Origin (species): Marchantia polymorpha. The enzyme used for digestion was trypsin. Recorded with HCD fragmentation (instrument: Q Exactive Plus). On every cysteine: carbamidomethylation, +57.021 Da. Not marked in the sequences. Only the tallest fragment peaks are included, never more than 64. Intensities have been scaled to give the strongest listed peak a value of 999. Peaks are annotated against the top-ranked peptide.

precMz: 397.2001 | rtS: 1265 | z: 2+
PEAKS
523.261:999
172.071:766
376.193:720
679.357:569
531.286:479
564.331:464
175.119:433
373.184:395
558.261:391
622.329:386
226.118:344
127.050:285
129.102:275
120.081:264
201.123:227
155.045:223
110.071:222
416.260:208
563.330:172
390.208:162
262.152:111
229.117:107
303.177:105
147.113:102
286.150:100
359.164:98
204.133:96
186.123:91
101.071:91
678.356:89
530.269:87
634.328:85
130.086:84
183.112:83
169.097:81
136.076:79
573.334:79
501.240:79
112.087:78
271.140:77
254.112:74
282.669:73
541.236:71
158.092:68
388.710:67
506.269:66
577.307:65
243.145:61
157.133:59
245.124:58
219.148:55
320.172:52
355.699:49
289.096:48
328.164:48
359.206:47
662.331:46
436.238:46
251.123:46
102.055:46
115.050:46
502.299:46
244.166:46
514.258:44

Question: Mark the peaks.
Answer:
175.12,y1 +R
262.15,y2 +S
376.19,y3 +N
523.26,y4 +F
622.33,y5 +V
172.07,b2 +GN
271.14,b3 +V
158.09,y1-NH3
245.12,y2-NH3
359.16,y3-NH3
155.05,b2-NH3
254.11,b3-NH3
243.15,a3
112.09,imm R-NH3
120.08,imm F

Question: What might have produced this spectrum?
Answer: GNVFNSR, firm, 99%
Probably mixed in: RTDQGVDLQR/3 at m/z 396.54, with y2 303.18, b3 373.18, y3 416.26, b4 501.24, y4 531.29, b5 558.26